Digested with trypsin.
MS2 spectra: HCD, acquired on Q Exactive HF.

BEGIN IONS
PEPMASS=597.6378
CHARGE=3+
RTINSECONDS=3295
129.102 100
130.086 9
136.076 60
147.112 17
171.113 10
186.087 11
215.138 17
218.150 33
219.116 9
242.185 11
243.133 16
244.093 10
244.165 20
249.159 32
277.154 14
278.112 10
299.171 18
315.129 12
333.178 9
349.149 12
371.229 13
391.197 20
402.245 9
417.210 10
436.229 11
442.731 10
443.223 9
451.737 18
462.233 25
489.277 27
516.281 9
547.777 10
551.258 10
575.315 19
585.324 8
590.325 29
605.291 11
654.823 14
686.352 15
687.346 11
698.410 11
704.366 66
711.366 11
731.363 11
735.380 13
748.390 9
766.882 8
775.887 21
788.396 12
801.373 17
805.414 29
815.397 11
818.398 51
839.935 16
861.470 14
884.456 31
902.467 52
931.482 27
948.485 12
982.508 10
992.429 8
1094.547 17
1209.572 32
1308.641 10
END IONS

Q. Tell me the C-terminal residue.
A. Arginine [R].

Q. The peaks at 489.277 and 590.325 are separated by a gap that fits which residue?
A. The gap comes to 101.048. The residue that fits is threonine (T), residue mass 101.048.

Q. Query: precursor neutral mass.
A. 1789.892 Da, the result of (m/z minus 1.00728) times 3.

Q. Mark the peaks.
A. 402.245 (y3); 489.277 (y4); 590.325 (y5); 704.366 (y6); 805.414 (y7); 902.467 (y8); 451.737 (y8²⁺); 277.154 (b2); 391.197 (b3); 462.233 (b4); 575.315 (b5); 687.346 (y6-NH3); 884.456 (y8-H2O); 442.731 (y8-H2O²⁺); 443.223 (y8-NH3²⁺); 686.352 (b7-NH3); 249.159 (a2); 186.087 (internal-NA); 244.093 (internal-GAD); 278.112 (internal-YN); 299.171 (internal-NAI); 315.129 (internal-AGAD); 349.149 (internal-YNA); 136.076 (imm. Y)

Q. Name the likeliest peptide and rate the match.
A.
  LYNAIAGADPTNTSLNR - 0.99
Probable co-eluting peptide: IKELVDYLNENKDAK [z=3] - 147.112 (y1); 218.150 (y2); 242.185 (b2); 333.178 (y3); 371.229 (b3); 698.410 (b6); 818.398 (y7); 861.470 (b7); 931.482 (y8); 1094.547 (y9); 1209.572 (y10); 1308.641 (y11)